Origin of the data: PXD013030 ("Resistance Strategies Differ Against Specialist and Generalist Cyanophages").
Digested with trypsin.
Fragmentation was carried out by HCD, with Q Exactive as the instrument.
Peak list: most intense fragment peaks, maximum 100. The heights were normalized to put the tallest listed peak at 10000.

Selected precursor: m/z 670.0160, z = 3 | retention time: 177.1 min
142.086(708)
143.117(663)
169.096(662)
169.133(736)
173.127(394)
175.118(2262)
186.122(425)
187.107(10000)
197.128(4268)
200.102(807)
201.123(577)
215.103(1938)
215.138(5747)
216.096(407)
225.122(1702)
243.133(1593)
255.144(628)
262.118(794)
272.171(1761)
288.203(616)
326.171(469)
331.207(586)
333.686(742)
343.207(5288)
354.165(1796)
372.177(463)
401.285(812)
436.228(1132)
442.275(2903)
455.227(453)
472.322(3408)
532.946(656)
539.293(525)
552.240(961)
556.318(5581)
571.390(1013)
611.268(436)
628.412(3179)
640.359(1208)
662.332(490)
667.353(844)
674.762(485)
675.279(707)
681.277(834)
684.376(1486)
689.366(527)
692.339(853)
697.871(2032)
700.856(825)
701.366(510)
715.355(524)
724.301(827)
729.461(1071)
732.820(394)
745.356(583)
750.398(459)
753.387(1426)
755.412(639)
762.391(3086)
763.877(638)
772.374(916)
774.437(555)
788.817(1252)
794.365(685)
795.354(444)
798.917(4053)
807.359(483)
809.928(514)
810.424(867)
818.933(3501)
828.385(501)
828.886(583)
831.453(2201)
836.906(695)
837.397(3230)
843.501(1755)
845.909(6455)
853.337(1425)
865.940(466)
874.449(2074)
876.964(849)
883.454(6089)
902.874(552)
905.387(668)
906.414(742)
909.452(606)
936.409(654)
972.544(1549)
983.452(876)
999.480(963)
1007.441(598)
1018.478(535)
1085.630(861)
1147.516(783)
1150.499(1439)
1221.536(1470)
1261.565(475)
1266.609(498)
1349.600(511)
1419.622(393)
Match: EIELEDH[+57.0215]IENTGVALIR
Conf.: good
Calculated mass: 2007.0273 Da
Intensity explained: 37%
Measured neutral mass: 2007.026 Da
Peak annotations: 175.118 -> y1 | 215.138 -> a2 | 225.122 -> b2-H2O | 243.133 -> b2 | 288.203 -> y2 | 354.165 -> b3-H2O | 372.177 -> b3 | 401.285 -> y3 | 472.322 -> y4 | 552.240 -> int(LEDH[+57.0215]) | 571.390 -> y5 | 628.412 -> y6 | 640.359 -> y11++ | 697.871 -> y12++ | 729.461 -> y7 | 753.387 -> y13-H2O++ | 762.391 -> y13++ | 809.928 -> y14-H2O++ | 810.424 -> y14-NH3++ | 818.933 -> y14++ | 843.501 -> y8 | 874.449 -> y15-H2O++ | 883.454 -> y15++ | 972.544 -> y9 | 1018.478 -> b8-H2O | 1085.630 -> y10 | 1147.516 -> b9-H2O | 1261.565 -> b10-H2O | 1419.622 -> b12-H2O